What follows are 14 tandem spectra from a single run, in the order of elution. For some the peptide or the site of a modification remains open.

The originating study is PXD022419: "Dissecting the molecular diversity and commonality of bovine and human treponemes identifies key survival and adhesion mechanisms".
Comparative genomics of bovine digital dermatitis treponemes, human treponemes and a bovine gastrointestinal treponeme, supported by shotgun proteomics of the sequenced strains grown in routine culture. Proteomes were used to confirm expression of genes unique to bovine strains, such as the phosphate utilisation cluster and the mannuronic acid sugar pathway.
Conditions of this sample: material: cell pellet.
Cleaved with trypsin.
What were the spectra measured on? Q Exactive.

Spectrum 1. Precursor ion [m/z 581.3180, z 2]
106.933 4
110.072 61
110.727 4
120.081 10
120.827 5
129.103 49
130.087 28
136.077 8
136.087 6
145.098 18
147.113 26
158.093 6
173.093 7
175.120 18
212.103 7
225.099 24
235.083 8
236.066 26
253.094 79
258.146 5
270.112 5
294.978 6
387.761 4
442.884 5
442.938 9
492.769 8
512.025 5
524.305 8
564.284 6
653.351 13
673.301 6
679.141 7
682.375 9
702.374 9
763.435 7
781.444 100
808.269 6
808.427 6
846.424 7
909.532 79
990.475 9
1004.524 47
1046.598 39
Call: DHKVTVALEK and a sodium ion in place of a proton (+21.982 Da), position not fixed by the fragments
Confidence: probable
Next best: n/a
Protein match: Putative peptidase (ygeY, A0A0B7GUD4)
Explained peaks:
106.933 4 none
110.072 61 Imm-H
110.727 4 none
120.081 10 none
120.827 5 none
129.103 49 y1-H2O
130.087 28 y1-NH3
136.077 8 none
136.087 6 none
145.098 18 none
147.113 26 y1
158.093 6 none
173.093 7 none
175.120 18 none
212.103 7 none
225.099 24 a2
235.083 8 b2-H2O
236.066 26 none
253.094 79 b2
258.146 5 none
270.112 5 none
294.978 6 none
387.761 4 none
442.884 5 none
442.938 9 none
492.769 8 none
512.025 5 none
524.305 8 none
564.284 6 b5-NH3
653.351 13 none
673.301 6 none
679.141 7 none
682.375 9 y6
702.374 9 none
763.435 7 y7-H2O
781.444 100 y7
808.269 6 none
808.427 6 none
846.424 7 none
909.532 79 y8
990.475 9 none
1004.524 47 none
1046.598 39 y9

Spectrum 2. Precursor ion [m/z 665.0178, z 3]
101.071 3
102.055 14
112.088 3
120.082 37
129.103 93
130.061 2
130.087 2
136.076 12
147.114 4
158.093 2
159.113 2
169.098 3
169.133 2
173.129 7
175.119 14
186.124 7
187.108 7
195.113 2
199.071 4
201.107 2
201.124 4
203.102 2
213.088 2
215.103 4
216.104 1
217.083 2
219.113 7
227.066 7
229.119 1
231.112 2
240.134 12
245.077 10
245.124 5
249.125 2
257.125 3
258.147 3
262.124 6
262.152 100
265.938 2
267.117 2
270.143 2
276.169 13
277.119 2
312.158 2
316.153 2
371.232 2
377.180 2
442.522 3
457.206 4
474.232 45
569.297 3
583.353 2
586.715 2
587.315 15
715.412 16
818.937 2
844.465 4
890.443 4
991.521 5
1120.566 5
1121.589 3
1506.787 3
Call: EDIKTVSVEFEKIPDSR with an M+1 precursor
Confidence: confident
Next best: n/a
Modifications: none | Share of listed intensity explained: 63% | Backbone bonds with an ion: 10 of 16 | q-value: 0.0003 | Protein match: Uncharacterized protein (TPHV1_30160, A0A0B7GZ68)
Explained peaks:
101.071 3 none
102.055 14 a1
112.088 3 Imm-R-NH3
120.082 37 Imm-F
129.103 93 none
130.061 2 none
130.087 2 none
136.076 12 none
147.114 4 none
158.093 2 y1-NH3
159.113 2 internal VS-CO
169.098 3 internal VS-H2O
169.133 2 none
173.129 7 internal TV-CO
175.119 14 y1
186.124 7 none
187.108 7 internal VS
195.113 2 none
199.071 4 none
201.107 2 none
201.124 4 internal TV
203.102 2 none
213.088 2 internal PD
215.103 4 none
216.104 1 none
217.083 2 a2
219.113 7 none
227.066 7 b2-H2O
229.119 1 internal DI
231.112 2 none
240.134 12 internal EK-H2O
245.077 10 b2
245.124 5 y2-NH3
249.125 2 internal EF-CO
257.125 3 none
258.147 3 internal EK
262.124 6 none
262.152 100 y2
265.938 2 none
267.117 2 none
270.143 2 none
276.169 13 none
277.119 2 internal EF
312.158 2 none
316.153 2 internal SVE
371.232 2 internal EKI
377.180 2 y3
442.522 3 none
457.206 4 y4-NH3
474.232 45 y4
569.297 3 b5-H2O
583.353 2 none
586.715 2 none
587.315 15 y5
715.412 16 y6
818.937 2 none
844.465 4 none
890.443 4 none
991.521 5 y8
1120.566 5 y9
1121.589 3 none
1506.787 3 y13

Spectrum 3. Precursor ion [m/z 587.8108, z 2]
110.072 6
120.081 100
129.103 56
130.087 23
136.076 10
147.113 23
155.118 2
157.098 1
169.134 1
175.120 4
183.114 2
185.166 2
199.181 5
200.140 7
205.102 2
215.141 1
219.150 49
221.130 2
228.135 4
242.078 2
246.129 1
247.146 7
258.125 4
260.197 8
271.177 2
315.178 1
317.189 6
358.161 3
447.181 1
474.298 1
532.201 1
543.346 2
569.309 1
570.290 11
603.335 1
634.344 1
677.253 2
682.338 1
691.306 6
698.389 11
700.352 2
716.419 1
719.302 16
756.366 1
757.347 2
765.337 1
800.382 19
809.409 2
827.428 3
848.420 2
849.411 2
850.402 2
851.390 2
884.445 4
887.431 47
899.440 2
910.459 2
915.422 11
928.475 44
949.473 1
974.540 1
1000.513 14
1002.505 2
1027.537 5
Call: FVTEGYPVLK with a sodium ion in place of a proton (+21.982 Da) (unlocalised)
Confidence: probable
Next best: n/a
Protein match: Flagellar filament outer layer protein FlaA (FUT82_03550, A0A0B7GV46)
Explained peaks:
110.072 6 none
120.081 100 Imm-F
129.103 56 y1-H2O
130.087 23 y1-NH3
136.076 10 Imm-Y
147.113 23 y1
155.118 2 none
157.098 1 none
169.134 1 none
175.120 4 none
183.114 2 none
185.166 2 none
199.181 5 none
200.140 7 none
205.102 2 none
215.141 1 none
219.150 49 a2
221.130 2 none
228.135 4 none
242.078 2 none
246.129 1 none
247.146 7 b2
258.125 4 none
260.197 8 y2
271.177 2 none
315.178 1 none
317.189 6 none
358.161 3 none
447.181 1 none
474.298 1 none
532.201 1 none
543.346 2 none
569.309 1 none
570.290 11 none
603.335 1 none
634.344 1 none
677.253 2 none
682.338 1 none
691.306 6 a6
698.389 11 none
700.352 2 none
716.419 1 none
719.302 16 b6
756.366 1 none
757.347 2 none
765.337 1 none
800.382 19 none
809.409 2 none
827.428 3 y7
848.420 2 none
849.411 2 none
850.402 2 none
851.390 2 none
884.445 4 none
887.431 47 a8
899.440 2 none
910.459 2 y8-H2O
915.422 11 b8
928.475 44 y8
949.473 1 none
974.540 1 none
1000.513 14 none
1002.505 2 none
1027.537 5 y9

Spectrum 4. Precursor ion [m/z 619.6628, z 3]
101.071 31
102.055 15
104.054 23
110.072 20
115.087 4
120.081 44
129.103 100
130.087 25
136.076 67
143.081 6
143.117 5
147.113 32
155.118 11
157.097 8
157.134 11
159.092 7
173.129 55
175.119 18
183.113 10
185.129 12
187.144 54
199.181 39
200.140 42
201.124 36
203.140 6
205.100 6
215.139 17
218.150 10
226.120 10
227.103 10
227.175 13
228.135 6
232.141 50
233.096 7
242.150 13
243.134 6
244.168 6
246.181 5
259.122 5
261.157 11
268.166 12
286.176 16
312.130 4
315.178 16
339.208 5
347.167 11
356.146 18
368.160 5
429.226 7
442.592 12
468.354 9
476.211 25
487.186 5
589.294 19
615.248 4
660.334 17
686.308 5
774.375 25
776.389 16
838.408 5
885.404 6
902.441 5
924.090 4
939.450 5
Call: LLKLPEEMQNAIEDGR with an M+1 precursor
Confidence: confident
Next best: n/a
Modifications: none | Share of listed intensity explained: 30% | Backbone bonds with an ion: 10 of 15 | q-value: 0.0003 | Protein match: ParB/RepB/Spo0J family partition protein (parB, A0A0B7GWC7)
Explained peaks:
101.071 31 Imm-Q
102.055 15 Imm-E
104.054 23 Imm-M
110.072 20 none
115.087 4 none
120.081 44 none
129.103 100 none
130.087 25 none
136.076 67 none
143.081 6 none
143.117 5 none
147.113 32 none
155.118 11 none
157.097 8 none
157.134 11 none
159.092 7 none
173.129 55 none
175.119 18 y1
183.113 10 none
185.129 12 none
187.144 54 none
199.181 39 a2
200.140 42 none
201.124 36 none
203.140 6 none
205.100 6 none
215.139 17 none
218.150 10 none
226.120 10 none
227.103 10 none
227.175 13 b2
228.135 6 none
232.141 50 y2
233.096 7 none
242.150 13 none
243.134 6 none
244.168 6 none
246.181 5 none
259.122 5 none
261.157 11 none
268.166 12 none
286.176 16 none
312.130 4 none
315.178 16 none
339.208 5 none
347.167 11 y3
356.146 18 internal PEE
368.160 5 none
429.226 7 none
442.592 12 none
468.354 9 b4
476.211 25 y4
487.186 5 internal PEEM
589.294 19 y5
615.248 4 internal PEEMQ
660.334 17 y6
686.308 5 none
774.375 25 y7
776.389 16 none
838.408 5 none
885.404 6 y8-NH3
902.441 5 y8
924.090 4 none
939.450 5 none

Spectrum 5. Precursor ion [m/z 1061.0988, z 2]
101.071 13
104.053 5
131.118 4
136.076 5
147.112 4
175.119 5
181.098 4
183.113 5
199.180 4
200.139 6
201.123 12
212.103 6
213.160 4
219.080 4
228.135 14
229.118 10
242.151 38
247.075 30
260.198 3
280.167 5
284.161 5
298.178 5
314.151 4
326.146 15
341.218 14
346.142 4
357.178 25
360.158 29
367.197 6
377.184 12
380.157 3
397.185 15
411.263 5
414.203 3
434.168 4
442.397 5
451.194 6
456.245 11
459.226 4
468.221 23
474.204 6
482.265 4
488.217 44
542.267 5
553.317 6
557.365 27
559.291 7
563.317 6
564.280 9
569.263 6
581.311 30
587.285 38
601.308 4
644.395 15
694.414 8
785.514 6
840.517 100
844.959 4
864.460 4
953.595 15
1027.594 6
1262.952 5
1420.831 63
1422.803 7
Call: MDIQVIPNNAALPVSPTVIK with an M+1 precursor
Confidence: confident
Next best: n/a
Modifications: none | Share of listed intensity explained: 77% | Backbone bonds with an ion: 11 of 19 | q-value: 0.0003 | Protein match: Cell division protein FtsZ (ftsZ, A0A0B7GQU0)
Explained peaks:
101.071 13 Imm-Q
104.053 5 Imm-M
131.118 4 none
136.076 5 none
147.112 4 y1
175.119 5 none
181.098 4 none
183.113 5 internal TV-H2O
199.180 4 none
200.139 6 internal QV-CO
201.123 12 internal TV
212.103 6 internal PN
213.160 4 internal VI
219.080 4 a2
228.135 14 internal QV
229.118 10 internal DI
242.151 38 internal IQ
247.075 30 b2
260.198 3 y2
280.167 5 internal PTV-H2O
284.161 5 internal PVS
298.178 5 internal PTV
314.151 4 none
326.146 15 internal PNN
341.218 14 internal IQV
346.142 4 none
357.178 25 internal DIQ
360.158 29 b3
367.197 6 none
377.184 12 none
380.157 3 none
397.185 15 internal PNNA
411.263 5 internal PTVI
414.203 3 none
434.168 4 none
442.397 5 none
451.194 6 none
456.245 11 internal DIQV
459.226 4 none
468.221 23 internal PNNAA
474.204 6 none
482.265 4 none
488.217 44 b4
542.267 5 none
553.317 6 none
557.365 27 y5
559.291 7 a5
563.317 6 none
564.280 9 none
569.263 6 none
581.311 30 none
587.285 38 b5
601.308 4 none
644.395 15 y6
694.414 8 none
785.514 6 none
840.517 100 y8
844.959 4 none
864.460 4 none
953.595 15 y9
1027.594 6 none
1262.952 5 none
1420.831 63 y14
1422.803 7 none

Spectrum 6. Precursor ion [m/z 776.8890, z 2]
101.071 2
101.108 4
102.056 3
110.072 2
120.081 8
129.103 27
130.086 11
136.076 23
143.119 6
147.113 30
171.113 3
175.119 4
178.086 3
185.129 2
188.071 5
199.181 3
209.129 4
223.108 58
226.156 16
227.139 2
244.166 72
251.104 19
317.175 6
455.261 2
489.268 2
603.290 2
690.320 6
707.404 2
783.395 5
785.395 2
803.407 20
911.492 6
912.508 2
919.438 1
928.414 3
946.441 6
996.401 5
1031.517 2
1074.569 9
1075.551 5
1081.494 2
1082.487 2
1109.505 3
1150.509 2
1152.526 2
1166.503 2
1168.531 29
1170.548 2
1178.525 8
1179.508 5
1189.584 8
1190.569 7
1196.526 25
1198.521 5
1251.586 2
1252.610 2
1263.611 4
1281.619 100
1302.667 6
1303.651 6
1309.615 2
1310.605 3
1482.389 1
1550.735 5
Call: no peptide assigned

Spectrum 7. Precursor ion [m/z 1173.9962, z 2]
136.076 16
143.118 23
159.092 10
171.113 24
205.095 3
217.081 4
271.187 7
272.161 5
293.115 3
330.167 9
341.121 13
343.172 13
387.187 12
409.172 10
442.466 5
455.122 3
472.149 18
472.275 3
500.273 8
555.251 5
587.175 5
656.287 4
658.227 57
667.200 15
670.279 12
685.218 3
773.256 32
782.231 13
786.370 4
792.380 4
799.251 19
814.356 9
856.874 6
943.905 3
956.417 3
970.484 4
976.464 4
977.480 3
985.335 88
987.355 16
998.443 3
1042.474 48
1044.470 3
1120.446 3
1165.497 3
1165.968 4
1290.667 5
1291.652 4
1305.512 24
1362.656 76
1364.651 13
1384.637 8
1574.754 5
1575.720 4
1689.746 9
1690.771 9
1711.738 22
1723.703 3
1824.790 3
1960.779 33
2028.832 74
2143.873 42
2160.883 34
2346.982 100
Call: AVTDLYEIDARDPDDMADNW with a sodium ion in place of a proton (+21.982 Da) (unlocalised)
Confidence: probable
Next best: n/a
Protein match: Flagellar filament outer layer protein FlaA (FUT82_03555, A0A0B7GZY4)
Explained peaks:
136.076 16 Imm-Y
143.118 23 a2
159.092 10 Imm-W
171.113 24 b2
205.095 3 y1
217.081 4 internal TD
271.187 7 none
272.161 5 b3
293.115 3 internal YE
330.167 9 internal TDL
341.121 13 none
343.172 13 internal DAR
387.187 12 b4
409.172 10 none
442.466 5 none
455.122 3 internal DMAD[+21.9819]
472.149 18 none
472.275 3 a5
500.273 8 b5
555.251 5 none
587.175 5 none
656.287 4 none
658.227 57 y5
667.200 15 internal PDDMAD[+21.9819]
670.279 12 none
685.218 3 none
773.256 32 y6
782.231 13 none
786.370 4 none
792.380 4 b7
799.251 19 none
814.356 9 none
856.874 6 none
943.905 3 none
956.417 3 none
970.484 4 none
976.464 4 none
977.480 3 none
985.335 88 y8
987.355 16 none
998.443 3 none
1042.474 48 none
1044.470 3 none
1120.446 3 none
1165.497 3 none
1165.968 4 none
1290.667 5 none
1291.652 4 none
1305.512 24 none
1362.656 76 b12
1364.651 13 none
1384.637 8 none
1574.754 5 none
1575.720 4 none
1689.746 9 b15
1690.771 9 none
1711.738 22 none
1723.703 3 none
1824.790 3 none
1960.779 33 none
2028.832 74 b18
2143.873 42 none
2160.883 34 none
2346.982 100 parent

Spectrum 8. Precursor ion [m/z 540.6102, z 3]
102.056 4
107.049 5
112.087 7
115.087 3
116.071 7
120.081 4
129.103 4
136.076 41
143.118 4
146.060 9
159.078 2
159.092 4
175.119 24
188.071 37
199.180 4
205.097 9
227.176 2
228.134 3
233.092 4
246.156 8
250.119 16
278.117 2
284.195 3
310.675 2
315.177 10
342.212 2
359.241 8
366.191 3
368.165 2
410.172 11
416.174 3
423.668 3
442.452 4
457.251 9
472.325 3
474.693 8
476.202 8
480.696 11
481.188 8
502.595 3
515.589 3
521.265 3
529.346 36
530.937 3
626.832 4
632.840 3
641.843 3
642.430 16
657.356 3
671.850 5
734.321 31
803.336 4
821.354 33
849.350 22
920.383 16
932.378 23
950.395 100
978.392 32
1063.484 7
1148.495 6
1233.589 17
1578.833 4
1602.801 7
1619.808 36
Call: NYGLYISELGLLAR with a calcium ion in place of two protons (+37.947 Da); the site is not settled
Confidence: probable
Next best: n/a
Explained peaks:
102.056 4 none
107.049 5 none
112.087 7 Imm-R-NH3
115.087 3 none
116.071 7 none
120.081 4 none
129.103 4 none
136.076 41 Imm-Y
143.118 4 none
146.060 9 none
159.078 2 none
159.092 4 none
175.119 24 y1
188.071 37 none
199.180 4 none
205.097 9 none
227.176 2 none
228.134 3 none
233.092 4 none
246.156 8 y2
250.119 16 a2
278.117 2 b2
284.195 3 internal LGL
310.675 2 none
315.177 10 none
342.212 2 y3-NH3
359.241 8 y3
366.191 3 none
368.165 2 none
410.172 11 none
416.174 3 none
423.668 3 none
442.452 4 none
457.251 9 none
472.325 3 y4
474.693 8 none
476.202 8 none
480.696 11 none
481.188 8 none
502.595 3 y13(3+)
515.589 3 none
521.265 3 none
529.346 36 y5
530.937 3 none
626.832 4 none
632.840 3 none
641.843 3 none
642.430 16 y6
657.356 3 none
671.850 5 y12(2+)
734.321 31 none
803.336 4 none
821.354 33 none
849.350 22 none
920.383 16 none
932.378 23 none
950.395 100 a8
978.392 32 b8
1063.484 7 none
1148.495 6 b10
1233.589 17 none
1578.833 4 none
1602.801 7 none
1619.808 36 parent

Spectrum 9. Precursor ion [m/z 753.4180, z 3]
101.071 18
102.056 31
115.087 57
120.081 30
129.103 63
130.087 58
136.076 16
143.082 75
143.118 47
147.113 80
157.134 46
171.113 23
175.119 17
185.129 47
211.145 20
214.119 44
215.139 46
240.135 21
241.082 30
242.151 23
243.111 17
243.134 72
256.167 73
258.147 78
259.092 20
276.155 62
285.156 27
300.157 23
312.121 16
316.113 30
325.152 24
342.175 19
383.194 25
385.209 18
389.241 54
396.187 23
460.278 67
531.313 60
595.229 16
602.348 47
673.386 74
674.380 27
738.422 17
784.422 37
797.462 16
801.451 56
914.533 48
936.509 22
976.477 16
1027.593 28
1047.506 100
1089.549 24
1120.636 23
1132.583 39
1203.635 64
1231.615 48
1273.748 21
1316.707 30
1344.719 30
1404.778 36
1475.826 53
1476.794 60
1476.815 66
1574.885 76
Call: unidentified

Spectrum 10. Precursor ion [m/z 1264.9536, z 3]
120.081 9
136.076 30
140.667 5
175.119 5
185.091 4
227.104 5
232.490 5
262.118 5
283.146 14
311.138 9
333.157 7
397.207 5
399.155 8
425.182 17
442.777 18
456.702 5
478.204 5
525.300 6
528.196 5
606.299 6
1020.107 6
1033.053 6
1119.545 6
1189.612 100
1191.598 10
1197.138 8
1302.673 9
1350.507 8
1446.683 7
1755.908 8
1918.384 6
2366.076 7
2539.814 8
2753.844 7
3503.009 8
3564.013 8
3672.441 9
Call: YFNAAGYDPEGDVPGLEKNPQNLLPIIMETAAGMR with an M+1 precursor
Confidence: possible
Next best: YFNAAGYDPEGDVPGLEKNPQN[+0.9840]LLPIIMETAAGMR, unlikely
The extra dalton could be deamidation or an isotope peak.
Explained peaks, assuming the first:
120.081 9 Imm-F
136.076 30 Imm-Y
140.667 5 none
175.119 5 y1
185.091 4 none
227.104 5 internal PE
232.490 5 none
262.118 5 internal FN
283.146 14 a2
311.138 9 b2
333.157 7 internal FNA
397.207 5 internal PGLE
399.155 8 none
425.182 17 b3
442.777 18 none
456.702 5 none
478.204 5 b4-H2O
525.300 6 internal PGLEK
528.196 5 none
606.299 6 y6
1020.107 6 none
1033.053 6 none
1119.545 6 none
1189.612 100 y11
1191.598 10 none
1197.138 8 y22(2+)
1302.673 9 y12
1350.507 8 none
1446.683 7 none
1755.908 8 none
1918.384 6 none
2366.076 7 none
2539.814 8 none
2753.844 7 none
3503.009 8 none
3564.013 8 none
3672.441 9 none

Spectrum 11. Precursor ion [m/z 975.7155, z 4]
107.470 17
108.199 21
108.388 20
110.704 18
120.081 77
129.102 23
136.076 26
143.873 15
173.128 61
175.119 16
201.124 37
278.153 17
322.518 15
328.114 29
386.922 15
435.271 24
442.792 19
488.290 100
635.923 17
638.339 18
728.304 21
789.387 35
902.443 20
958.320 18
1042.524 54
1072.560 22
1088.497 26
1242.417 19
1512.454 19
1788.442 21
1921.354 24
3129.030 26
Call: DGGM[+15.9949]ITHITYPDDFMSQQETTISQIVALADDPLMK with an M+2 precursor
Confidence: unlikely
Next best: DGGMITH[+15.9949]ITYPDDFMSQQETTISQIVALADDPLMK with an M+2 precursor, unlikely
The fragments leave the site open.
Explained peaks, assuming the first:
107.470 17 none
108.199 21 none
108.388 20 none
110.704 18 none
120.081 77 Imm-F
129.102 23 y1-H2O
136.076 26 Imm-Y
143.873 15 none
173.128 61 none
175.119 16 none
201.124 37 none
278.153 17 y2
322.518 15 none
328.114 29 internal PDD
386.922 15 none
435.271 24 none
442.792 19 none
488.290 100 y4
635.923 17 none
638.339 18 none
728.304 21 b7
789.387 35 y7
902.443 20 none
958.320 18 none
1042.524 54 y19-NH3(2+)
1072.560 22 none
1088.497 26 none
1242.417 19 none
1512.454 19 none
1788.442 21 none
1921.354 24 none
3129.030 26 none

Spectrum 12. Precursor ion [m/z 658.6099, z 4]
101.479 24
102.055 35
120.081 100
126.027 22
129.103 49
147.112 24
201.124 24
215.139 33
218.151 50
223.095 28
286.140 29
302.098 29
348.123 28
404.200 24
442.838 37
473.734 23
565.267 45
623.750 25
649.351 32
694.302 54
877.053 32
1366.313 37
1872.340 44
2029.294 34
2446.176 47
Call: VGELKDLKDADIIVEAILETMDAK with an M+2 precursor
Confidence: probable
Next best: n/a
Modifications: none | Share of listed intensity explained: 47% | Backbone bonds with an ion: 7 of 23 | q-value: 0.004 | Protein match: 3-hydroxybutyryl-CoA dehydrogenase (hbd, A0A0B7GU11)
Explained peaks:
101.479 24 none
102.055 35 Imm-E
120.081 100 none
126.027 22 none
129.103 49 a2
147.112 24 y1
201.124 24 y2-NH3
215.139 33 none
218.151 50 y2
223.095 28 none
286.140 29 b3
302.098 29 internal DAD
348.123 28 internal TMD
404.200 24 y7(2+)
442.838 37 none
473.734 23 none
565.267 45 y5
623.750 25 none
649.351 32 b12(2+)
694.302 54 y6
877.053 32 none
1366.313 37 none
1872.340 44 none
2029.294 34 none
2446.176 47 none

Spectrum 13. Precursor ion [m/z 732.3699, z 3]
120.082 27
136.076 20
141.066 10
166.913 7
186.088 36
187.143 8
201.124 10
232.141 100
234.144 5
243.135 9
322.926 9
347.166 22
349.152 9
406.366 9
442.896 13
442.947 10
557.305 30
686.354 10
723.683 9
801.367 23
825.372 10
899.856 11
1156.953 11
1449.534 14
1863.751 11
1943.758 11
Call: ANYFLESILETLDEPLN[+0.9840]GR
Confidence: probable
Next best: n/a
Modifications: deamidation on N17 | Precursor error: +3.9 ppm | Share of listed intensity explained: 69% | Backbone bonds with an ion: 8 of 18 | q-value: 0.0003
Explained peaks:
120.082 27 Imm-F
136.076 20 Imm-Y
141.066 10 none
166.913 7 none
186.088 36 b2
187.143 8 none
201.124 10 internal SI
232.141 100 y2
234.144 5 none
243.135 9 internal LE
322.926 9 none
347.166 22 y3
349.152 9 b3
406.366 9 none
442.896 13 none
442.947 10 none
557.305 30 y5
686.354 10 y6
723.683 9 none
801.367 23 y7
825.372 10 b7
899.856 11 none
1156.953 11 none
1449.534 14 none
1863.751 11 none
1943.758 11 none

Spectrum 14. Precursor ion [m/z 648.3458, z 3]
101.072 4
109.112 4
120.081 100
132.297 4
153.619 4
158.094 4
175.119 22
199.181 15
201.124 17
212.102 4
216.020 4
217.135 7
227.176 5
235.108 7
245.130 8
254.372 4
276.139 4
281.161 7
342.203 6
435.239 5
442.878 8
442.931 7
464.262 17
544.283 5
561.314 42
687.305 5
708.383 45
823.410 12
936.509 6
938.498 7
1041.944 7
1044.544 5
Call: IIDFEQFILDFPFAAR with an M+1 precursor
Confidence: confident
Next best: n/a
Modifications: none | Share of listed intensity explained: 74% | Backbone bonds with an ion: 7 of 15 | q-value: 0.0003
Explained peaks:
101.072 4 Imm-Q
109.112 4 none
120.081 100 Imm-F
132.297 4 none
153.619 4 none
158.094 4 y1-NH3
175.119 22 y1
199.181 15 a2
201.124 17 none
212.102 4 none
216.020 4 none
217.135 7 internal FP-CO
227.176 5 b2
235.108 7 none
245.130 8 internal FP
254.372 4 none
276.139 4 none
281.161 7 y5(2+)
342.203 6 b3
435.239 5 none
442.878 8 none
442.931 7 none
464.262 17 y4
544.283 5 y5-NH3
561.314 42 y5
687.305 5 none
708.383 45 y6
823.410 12 y7
936.509 6 none
938.498 7 none
1041.944 7 none
1044.544 5 none